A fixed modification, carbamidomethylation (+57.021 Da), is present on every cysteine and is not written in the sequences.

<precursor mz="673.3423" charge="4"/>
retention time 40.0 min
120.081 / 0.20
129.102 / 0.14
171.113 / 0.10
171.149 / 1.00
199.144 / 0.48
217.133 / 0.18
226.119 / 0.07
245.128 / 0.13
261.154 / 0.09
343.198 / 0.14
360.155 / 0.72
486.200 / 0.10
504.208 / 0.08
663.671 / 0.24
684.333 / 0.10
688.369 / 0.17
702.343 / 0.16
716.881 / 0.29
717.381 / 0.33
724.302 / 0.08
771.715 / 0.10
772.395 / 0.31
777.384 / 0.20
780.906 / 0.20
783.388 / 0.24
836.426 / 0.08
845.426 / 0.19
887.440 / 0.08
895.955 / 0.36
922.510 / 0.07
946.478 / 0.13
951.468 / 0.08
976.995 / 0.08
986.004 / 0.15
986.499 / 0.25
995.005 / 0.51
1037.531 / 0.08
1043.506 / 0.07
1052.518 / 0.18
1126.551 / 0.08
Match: VVGSPFDPTTEQGPQIDKKQYN[+0.9840]KI
Estimated probability: 0.40
Runners-up: VVGSPFDPTTEQGPQIDKKQ[+0.9840]YNKI (confidence 0.35); VVGSPFDPTTEQGPQ[+0.9840]IDKKQYNKI (confidence 0.10)
Localization is not certain.
Source protein: Retinal dehydrogenase 2 (ALDH1A2, O94788)
Fragment ions (top candidate): 171.149 is a2, 995.005 is y17^2+, 199.144 is b2, 895.955 is y15^2+, 717.381 is y12^2+ isotope, 772.395 is y13-NH3^2+, 716.881 is y12^2+, 986.499 is y17-NH3^2+, 783.388 is y20^3+, 663.671 is y17^3+, 780.906 is y13^2+, 120.081 is F immonium, 845.426 is y14^2+, 1052.518 is y18^2+, 688.369 is y11^2+, 702.343 is b7, 986.004 is y17-H2O^2+, 343.198 is b4, 946.478 is y16^2+, 684.333 is b7-H2O, 836.426 is y14-H2O^2+, 887.440 is y15-NH3^2+, 1043.506 is y18-H2O^2+

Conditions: This one is from Homo sapiens. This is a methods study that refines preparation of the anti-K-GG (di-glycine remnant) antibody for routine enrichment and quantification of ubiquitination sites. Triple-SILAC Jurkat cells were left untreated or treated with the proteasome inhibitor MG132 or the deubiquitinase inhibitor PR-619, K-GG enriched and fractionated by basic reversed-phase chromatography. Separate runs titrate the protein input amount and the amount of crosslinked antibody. Experimental condition: extract: K-GG peptide immunoprecipitation; dose: 15 mg protein input. The fragments were produced by HCD.